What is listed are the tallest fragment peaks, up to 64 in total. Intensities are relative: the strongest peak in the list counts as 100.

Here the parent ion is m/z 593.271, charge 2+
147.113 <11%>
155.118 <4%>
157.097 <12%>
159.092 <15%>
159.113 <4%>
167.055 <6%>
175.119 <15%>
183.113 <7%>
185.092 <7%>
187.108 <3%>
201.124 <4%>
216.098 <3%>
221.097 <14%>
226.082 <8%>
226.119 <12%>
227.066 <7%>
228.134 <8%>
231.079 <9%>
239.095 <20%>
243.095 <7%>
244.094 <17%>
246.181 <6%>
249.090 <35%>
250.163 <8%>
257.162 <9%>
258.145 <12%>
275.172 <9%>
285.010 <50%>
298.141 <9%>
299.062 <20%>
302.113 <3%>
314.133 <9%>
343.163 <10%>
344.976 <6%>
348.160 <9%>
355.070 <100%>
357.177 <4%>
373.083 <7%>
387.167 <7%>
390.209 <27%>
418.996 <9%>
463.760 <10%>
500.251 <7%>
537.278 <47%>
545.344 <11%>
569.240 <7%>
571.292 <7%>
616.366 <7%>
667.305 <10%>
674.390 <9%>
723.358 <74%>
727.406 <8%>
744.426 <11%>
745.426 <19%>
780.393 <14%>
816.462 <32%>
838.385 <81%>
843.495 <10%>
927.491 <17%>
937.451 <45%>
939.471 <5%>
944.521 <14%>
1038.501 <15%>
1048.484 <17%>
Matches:
1. M[Oxidation]TVDWFSQR (very strong)
Modifications: oxidation on M1; Theoretical neutral mass: 1184.5284 Da; Backbone bonds with an ion: 7 of 8; Source protein: Probable UDP-glucose 4-epimerase (Bd1678, Q6MMF5); Precursor neutral mass: 1184.527 Da; Residues the ladder does not order: S7-Q8
Annotation: y1 +R = 175.12; y3 +SQ = 390.21; y4 +F = 537.28; y5 +W = 723.36; y6 +D = 838.39; y7 +V = 937.45; y8 +T = 1038.50; b2 +M[Oxidation]T = 249.09; b3 +V = 348.16; b2-CH4SO = 185.09; b2-H2O = 231.08; a2 = 221.10; immonium W = 159.09
Probable co-eluting peptide: QDVVQDLIQK (2+), giving y1 = 147.11; b2 = 244.09; y2 = 275.17; b3 = 343.16; y5 = 616.37; y6 = 744.43; y7 = 843.50

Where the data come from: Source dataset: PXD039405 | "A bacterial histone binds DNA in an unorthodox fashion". Experimental condition: organism: Bdellovibrio bacteriovorus; material: cells; extract: whole cell extract; method: Q Exactive, HCD, 120 min gradient. The digest was prepared with trypsin. Fragment ions were generated by HCD.